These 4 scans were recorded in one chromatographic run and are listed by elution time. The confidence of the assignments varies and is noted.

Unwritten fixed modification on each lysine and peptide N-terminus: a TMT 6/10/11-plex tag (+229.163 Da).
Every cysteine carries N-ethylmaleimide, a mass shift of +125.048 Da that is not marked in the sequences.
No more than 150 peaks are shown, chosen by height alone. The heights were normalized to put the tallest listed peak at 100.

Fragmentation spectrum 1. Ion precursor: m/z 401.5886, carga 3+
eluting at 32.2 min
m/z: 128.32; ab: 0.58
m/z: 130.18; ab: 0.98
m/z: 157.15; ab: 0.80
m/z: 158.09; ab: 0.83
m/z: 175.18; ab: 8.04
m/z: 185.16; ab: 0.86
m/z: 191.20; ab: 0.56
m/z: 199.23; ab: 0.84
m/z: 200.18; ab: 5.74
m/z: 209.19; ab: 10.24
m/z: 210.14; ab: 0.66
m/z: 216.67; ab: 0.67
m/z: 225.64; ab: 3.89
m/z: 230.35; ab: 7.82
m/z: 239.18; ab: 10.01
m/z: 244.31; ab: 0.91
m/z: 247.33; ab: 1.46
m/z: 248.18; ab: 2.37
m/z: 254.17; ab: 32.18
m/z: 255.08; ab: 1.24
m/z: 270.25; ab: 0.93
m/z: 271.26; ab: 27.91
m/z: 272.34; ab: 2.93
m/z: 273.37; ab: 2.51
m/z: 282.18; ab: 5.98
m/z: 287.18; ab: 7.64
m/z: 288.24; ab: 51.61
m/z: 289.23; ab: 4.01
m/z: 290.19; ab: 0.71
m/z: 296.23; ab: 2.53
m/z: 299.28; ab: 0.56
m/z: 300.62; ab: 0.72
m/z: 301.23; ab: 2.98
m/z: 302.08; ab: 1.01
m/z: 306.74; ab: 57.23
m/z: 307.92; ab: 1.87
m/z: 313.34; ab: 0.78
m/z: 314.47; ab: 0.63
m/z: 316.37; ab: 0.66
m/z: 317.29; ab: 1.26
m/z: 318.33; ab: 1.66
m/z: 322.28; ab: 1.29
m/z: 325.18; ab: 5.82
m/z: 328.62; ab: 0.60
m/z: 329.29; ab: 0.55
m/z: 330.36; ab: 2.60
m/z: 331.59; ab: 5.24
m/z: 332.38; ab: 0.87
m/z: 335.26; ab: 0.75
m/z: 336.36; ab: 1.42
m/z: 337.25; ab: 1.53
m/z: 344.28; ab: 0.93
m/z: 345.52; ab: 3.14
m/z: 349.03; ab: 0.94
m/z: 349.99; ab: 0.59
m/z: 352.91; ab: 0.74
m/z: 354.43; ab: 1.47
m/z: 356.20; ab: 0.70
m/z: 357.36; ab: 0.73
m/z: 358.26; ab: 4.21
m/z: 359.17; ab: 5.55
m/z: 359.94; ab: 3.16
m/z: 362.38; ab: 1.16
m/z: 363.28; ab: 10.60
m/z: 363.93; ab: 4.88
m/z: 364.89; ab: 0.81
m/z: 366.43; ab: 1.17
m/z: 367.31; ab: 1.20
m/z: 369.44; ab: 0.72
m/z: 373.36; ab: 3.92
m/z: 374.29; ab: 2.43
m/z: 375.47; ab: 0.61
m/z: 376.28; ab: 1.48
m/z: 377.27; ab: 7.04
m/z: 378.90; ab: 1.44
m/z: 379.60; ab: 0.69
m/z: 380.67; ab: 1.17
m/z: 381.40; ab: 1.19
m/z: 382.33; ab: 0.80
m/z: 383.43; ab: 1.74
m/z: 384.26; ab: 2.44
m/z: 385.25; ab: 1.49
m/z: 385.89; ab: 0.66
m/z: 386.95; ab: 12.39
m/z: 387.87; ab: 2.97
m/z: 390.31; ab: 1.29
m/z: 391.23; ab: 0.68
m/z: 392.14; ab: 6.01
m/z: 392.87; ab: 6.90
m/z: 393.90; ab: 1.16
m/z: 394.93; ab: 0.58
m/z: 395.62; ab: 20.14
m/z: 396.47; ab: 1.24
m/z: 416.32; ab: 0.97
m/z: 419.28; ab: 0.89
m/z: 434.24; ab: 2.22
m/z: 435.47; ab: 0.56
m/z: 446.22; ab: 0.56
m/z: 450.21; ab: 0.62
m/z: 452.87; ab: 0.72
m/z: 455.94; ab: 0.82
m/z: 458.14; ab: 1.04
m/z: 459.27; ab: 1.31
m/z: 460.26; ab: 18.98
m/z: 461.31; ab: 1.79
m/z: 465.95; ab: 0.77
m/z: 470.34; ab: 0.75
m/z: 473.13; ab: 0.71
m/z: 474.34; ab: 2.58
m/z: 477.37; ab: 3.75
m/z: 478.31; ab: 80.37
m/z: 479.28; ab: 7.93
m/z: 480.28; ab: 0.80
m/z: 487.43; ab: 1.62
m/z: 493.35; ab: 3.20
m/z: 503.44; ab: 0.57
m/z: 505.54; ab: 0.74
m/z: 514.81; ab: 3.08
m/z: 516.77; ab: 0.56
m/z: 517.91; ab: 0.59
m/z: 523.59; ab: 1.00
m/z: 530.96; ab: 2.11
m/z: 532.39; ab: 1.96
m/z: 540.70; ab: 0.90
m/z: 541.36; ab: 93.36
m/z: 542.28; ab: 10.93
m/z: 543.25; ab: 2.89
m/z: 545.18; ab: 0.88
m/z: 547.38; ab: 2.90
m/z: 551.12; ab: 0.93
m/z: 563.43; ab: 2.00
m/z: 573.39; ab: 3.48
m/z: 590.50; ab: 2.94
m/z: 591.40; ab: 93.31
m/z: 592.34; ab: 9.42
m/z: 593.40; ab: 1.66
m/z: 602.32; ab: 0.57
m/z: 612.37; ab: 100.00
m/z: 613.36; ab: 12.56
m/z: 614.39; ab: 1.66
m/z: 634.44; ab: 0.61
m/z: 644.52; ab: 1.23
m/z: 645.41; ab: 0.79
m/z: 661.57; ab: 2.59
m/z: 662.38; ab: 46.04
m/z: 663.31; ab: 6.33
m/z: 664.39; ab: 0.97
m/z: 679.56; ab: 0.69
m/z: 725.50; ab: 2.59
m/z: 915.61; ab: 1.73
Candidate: not identified

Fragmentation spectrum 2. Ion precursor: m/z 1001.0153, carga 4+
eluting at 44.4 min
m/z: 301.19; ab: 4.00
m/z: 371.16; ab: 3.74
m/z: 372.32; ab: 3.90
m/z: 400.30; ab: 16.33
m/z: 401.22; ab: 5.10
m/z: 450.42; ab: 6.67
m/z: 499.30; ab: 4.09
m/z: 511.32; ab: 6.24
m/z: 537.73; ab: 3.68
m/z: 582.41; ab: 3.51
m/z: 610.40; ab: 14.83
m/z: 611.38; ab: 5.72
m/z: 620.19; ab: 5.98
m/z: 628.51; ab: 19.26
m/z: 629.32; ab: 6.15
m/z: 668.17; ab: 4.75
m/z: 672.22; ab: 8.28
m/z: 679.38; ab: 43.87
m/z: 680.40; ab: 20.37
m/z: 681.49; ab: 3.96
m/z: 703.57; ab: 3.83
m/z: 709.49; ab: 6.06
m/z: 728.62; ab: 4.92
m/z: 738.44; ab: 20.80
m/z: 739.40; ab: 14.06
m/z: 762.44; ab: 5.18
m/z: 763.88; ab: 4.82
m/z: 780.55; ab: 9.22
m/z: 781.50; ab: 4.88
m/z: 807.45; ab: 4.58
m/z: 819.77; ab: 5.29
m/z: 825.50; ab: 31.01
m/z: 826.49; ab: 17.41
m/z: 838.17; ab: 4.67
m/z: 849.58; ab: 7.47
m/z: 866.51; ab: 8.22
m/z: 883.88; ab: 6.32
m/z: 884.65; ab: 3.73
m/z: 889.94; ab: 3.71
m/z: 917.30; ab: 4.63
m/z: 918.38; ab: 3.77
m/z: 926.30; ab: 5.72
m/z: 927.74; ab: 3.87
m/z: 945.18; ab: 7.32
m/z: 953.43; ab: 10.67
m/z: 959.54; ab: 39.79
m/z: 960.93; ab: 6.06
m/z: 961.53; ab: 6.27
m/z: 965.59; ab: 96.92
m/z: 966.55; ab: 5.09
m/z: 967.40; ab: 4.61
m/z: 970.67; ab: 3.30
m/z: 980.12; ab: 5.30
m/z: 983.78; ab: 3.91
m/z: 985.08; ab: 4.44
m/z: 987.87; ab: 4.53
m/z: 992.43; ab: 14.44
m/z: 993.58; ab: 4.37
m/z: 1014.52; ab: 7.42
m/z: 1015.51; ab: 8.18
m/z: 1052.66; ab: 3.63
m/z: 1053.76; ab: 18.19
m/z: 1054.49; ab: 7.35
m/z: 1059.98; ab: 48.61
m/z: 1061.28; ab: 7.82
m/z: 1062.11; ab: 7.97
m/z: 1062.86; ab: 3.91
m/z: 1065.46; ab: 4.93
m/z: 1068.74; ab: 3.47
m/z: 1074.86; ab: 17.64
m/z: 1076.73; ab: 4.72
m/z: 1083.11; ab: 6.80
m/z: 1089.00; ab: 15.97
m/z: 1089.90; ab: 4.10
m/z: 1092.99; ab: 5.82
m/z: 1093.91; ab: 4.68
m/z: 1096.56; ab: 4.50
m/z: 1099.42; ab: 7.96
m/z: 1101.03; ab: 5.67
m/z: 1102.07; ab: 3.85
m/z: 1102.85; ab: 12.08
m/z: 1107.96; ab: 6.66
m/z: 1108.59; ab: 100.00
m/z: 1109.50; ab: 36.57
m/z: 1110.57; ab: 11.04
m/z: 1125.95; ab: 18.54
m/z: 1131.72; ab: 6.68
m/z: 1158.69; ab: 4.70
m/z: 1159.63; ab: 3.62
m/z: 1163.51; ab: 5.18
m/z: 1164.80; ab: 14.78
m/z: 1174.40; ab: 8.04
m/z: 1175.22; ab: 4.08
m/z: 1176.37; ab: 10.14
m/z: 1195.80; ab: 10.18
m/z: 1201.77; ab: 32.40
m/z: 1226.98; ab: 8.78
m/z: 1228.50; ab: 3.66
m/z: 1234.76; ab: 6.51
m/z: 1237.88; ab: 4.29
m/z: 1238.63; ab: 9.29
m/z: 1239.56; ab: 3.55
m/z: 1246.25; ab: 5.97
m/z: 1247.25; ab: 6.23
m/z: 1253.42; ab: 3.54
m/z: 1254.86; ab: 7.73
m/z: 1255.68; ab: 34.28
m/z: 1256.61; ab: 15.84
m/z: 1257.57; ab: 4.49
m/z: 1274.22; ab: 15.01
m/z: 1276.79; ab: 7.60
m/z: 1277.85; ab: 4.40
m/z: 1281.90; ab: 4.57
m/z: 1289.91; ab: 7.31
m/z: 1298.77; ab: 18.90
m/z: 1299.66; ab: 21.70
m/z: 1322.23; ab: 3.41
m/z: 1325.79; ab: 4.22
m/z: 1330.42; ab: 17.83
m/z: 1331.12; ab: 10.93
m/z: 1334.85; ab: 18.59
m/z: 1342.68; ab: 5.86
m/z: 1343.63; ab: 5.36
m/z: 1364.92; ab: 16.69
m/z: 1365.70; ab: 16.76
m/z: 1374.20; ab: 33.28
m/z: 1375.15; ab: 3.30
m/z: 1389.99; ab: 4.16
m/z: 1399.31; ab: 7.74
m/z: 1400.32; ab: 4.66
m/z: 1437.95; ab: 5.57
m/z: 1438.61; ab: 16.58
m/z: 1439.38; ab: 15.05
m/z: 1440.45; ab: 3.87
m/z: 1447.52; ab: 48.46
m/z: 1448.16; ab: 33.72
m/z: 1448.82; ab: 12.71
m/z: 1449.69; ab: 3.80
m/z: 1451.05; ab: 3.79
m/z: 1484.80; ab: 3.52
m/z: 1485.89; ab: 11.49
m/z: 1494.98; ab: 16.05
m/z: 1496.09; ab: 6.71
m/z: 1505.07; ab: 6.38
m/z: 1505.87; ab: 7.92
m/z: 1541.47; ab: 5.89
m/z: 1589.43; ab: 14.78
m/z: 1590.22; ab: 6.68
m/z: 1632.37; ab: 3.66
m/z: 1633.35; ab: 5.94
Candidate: no peptide assigned

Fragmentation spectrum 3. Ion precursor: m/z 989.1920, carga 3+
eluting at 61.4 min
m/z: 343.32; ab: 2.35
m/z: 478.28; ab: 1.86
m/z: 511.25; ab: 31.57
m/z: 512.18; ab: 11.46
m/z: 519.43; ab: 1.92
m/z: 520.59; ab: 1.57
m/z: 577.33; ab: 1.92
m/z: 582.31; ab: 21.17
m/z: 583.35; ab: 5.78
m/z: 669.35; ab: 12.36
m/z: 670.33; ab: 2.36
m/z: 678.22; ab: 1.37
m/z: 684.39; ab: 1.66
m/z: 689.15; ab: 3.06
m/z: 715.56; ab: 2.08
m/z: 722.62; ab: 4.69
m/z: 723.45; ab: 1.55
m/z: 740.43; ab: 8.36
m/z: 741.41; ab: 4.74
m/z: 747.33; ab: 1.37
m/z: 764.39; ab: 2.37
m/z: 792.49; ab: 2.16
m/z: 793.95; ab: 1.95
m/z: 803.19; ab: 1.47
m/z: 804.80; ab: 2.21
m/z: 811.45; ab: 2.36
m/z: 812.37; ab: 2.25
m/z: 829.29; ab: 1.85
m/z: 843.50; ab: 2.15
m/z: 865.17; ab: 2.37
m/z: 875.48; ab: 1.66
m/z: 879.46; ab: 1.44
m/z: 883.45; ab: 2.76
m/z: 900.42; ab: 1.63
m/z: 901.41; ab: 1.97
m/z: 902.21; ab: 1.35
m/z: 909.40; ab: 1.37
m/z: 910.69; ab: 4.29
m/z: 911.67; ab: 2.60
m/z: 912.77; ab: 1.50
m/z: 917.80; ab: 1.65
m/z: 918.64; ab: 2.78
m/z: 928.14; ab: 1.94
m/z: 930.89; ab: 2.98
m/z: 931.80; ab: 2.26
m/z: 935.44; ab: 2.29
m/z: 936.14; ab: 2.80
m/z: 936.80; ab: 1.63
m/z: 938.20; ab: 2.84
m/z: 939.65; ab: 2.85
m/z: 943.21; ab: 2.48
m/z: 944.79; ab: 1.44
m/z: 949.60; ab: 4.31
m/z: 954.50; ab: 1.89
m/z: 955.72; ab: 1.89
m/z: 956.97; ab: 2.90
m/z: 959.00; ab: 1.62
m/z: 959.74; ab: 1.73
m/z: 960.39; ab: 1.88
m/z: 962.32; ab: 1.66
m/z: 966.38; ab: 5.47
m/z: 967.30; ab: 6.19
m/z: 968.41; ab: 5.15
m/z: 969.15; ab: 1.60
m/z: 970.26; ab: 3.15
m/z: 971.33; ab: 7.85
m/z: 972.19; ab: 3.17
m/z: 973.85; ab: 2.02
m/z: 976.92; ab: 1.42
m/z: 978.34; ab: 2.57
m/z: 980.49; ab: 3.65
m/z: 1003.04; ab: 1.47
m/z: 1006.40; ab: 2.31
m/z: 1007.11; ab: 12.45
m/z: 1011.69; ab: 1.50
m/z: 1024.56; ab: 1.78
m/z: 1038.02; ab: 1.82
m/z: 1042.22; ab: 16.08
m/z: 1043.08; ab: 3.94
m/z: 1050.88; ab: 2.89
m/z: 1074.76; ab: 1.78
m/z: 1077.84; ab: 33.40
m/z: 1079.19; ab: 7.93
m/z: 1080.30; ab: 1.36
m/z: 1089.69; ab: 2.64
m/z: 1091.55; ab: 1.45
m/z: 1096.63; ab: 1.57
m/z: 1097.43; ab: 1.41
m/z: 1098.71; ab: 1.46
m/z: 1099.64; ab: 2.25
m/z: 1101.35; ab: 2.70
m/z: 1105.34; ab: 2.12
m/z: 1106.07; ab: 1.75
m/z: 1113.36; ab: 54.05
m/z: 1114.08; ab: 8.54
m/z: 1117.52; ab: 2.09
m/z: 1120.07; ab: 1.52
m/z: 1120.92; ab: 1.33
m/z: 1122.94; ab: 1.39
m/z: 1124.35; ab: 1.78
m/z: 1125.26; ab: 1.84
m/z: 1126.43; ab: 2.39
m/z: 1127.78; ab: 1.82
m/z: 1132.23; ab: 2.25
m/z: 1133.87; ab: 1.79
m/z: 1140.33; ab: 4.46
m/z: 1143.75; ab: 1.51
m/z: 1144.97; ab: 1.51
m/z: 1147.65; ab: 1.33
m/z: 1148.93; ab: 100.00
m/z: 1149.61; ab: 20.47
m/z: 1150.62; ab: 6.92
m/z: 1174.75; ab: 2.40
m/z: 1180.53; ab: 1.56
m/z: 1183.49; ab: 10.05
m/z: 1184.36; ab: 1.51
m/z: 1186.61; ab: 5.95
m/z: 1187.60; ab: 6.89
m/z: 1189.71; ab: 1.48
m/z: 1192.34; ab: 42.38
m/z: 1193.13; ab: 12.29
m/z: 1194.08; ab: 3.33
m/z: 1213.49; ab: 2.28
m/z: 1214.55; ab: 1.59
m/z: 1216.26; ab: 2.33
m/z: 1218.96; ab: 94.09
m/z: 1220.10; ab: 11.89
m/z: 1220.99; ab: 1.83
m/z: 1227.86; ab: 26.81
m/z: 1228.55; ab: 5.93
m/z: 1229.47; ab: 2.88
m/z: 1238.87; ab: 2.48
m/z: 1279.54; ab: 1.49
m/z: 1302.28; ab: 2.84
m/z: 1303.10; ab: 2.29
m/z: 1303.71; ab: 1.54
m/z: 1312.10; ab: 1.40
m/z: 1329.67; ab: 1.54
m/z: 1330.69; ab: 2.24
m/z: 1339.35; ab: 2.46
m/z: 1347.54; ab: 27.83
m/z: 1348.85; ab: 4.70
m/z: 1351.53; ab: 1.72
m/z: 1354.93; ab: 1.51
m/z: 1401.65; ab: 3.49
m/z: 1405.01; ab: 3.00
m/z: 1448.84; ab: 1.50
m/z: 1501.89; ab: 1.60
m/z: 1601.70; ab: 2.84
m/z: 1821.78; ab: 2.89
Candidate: none found

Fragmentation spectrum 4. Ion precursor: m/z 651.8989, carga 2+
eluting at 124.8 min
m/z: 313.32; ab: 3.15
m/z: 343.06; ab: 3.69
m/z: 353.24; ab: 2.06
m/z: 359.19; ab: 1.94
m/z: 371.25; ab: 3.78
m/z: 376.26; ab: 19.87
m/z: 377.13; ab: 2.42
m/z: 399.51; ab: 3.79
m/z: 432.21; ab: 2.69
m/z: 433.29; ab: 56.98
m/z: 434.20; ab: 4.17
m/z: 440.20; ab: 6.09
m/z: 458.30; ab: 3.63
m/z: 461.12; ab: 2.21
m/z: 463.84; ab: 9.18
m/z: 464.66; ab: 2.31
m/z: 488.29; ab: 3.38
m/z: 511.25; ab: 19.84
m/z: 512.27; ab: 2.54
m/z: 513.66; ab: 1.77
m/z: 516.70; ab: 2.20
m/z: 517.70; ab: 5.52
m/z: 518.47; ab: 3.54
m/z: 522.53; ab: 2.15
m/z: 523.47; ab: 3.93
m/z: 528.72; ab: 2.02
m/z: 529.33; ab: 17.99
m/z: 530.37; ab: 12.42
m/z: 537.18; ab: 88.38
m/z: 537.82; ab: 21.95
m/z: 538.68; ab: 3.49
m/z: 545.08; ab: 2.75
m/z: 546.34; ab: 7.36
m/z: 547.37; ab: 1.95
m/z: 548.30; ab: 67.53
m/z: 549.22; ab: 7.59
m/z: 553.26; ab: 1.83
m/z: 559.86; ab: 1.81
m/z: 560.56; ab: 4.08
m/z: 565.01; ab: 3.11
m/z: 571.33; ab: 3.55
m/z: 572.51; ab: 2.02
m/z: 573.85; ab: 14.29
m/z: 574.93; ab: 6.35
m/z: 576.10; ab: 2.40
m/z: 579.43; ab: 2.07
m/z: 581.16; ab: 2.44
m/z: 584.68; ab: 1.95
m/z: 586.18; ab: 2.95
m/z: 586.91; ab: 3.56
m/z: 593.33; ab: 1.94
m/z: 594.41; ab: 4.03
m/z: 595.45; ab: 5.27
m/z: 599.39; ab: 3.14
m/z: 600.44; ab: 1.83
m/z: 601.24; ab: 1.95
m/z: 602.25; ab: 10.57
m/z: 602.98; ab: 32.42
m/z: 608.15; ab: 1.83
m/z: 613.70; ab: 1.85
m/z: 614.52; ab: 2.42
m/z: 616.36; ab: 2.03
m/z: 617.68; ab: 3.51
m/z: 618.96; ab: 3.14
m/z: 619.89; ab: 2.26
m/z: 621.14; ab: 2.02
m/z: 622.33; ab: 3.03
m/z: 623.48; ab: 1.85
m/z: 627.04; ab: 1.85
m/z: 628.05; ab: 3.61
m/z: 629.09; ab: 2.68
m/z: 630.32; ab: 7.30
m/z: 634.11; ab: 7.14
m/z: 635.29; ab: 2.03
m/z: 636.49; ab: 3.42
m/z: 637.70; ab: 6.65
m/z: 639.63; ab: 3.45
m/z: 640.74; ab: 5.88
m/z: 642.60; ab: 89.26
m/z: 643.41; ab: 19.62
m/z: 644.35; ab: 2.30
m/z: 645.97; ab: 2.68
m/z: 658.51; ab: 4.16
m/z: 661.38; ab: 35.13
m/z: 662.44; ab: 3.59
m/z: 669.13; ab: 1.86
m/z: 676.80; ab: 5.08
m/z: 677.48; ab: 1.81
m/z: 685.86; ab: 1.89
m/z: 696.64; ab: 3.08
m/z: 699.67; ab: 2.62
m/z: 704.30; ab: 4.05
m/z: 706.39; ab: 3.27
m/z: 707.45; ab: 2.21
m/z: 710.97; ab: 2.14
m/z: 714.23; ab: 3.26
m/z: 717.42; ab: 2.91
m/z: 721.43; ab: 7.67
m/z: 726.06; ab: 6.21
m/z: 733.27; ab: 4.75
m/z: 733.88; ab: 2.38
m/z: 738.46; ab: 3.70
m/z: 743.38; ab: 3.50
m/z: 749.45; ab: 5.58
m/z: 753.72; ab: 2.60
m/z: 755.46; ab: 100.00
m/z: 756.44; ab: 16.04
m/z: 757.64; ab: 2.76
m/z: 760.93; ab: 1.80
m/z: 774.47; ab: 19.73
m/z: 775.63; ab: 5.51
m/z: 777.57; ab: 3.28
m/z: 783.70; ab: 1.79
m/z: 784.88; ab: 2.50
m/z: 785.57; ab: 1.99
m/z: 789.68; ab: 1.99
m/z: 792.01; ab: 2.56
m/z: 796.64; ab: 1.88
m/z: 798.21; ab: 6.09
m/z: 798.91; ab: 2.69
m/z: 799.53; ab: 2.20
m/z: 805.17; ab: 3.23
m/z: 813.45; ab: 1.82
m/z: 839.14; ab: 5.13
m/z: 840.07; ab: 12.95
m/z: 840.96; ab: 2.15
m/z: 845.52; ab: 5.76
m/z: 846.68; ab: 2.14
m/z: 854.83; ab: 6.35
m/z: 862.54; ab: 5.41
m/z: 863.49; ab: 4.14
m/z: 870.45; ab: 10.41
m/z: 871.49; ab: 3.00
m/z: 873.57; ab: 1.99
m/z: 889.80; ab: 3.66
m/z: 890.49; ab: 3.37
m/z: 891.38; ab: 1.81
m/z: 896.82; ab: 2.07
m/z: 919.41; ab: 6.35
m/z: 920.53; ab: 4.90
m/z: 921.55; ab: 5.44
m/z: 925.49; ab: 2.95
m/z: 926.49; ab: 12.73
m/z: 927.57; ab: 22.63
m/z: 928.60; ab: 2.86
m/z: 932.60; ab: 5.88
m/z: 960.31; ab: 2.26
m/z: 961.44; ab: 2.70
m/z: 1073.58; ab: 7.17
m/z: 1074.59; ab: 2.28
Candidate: no confident match

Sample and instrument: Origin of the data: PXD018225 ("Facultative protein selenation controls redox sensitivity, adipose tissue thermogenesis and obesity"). The biological material was derived from Mus musculus. The protein sample was treated with trypsin for digestion. The fragmentation method was CID, and the measurements were made on LTQ Orbitrap Velos. Expect fragment mass errors of up to 0.5 m/z.